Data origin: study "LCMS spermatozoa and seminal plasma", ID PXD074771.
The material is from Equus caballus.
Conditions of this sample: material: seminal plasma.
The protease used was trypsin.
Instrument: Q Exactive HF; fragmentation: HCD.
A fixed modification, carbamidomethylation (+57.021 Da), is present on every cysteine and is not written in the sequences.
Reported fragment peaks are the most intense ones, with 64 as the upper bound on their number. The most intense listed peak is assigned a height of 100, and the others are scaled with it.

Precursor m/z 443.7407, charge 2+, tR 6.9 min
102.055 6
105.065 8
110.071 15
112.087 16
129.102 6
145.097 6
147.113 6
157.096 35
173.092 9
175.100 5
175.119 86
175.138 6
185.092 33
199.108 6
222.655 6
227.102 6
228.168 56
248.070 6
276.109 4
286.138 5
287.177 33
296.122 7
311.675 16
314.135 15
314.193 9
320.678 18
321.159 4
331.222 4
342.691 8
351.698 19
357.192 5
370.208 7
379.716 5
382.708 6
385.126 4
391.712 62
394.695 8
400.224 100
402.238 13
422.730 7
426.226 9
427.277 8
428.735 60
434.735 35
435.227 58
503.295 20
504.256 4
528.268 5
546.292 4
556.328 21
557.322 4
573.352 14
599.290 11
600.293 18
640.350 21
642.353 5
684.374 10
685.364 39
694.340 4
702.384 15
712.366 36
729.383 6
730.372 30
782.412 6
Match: SPEEIRR
P(correct): 85%
Lower-ranked matches: none
Elemental formula: C36H63N13O13 | Monoisotopic mass: 885.4668 Da | Precursor error: +0.0 ppm | Share of listed intensity explained: 62% | Bond coverage: 5 of 6 | Residues whose order the peaks leave open: E4-I5
Peak labels: {"imm E": 102.06, "imm R-NH3": 112.09, "a2": 157.10, "y1": 175.12, "b2": 185.09, "internal PE-CO": 199.11, "internal PE": 227.10, "a3": 286.14, "y4(2+)": 287.18, "b3-H2O": 296.12, "b3": 314.14, "y2-NH3": 314.19, "y2": 331.22, "y5-H2O(2+)": 342.69, "y5(2+)": 351.70, "y6-NH3(2+)": 391.71, "y6(2+)": 400.22, "y3-NH3": 427.28, "precursor-H2O(2+)": 434.74, "precursor-NH3(2+)": 435.23, "y4-NH3": 556.33, "y4": 573.35, "y5-H2O": 684.37, "y5-NH3": 685.36, "y5": 702.38, "b6": 712.37, "y6-NH3": 782.41}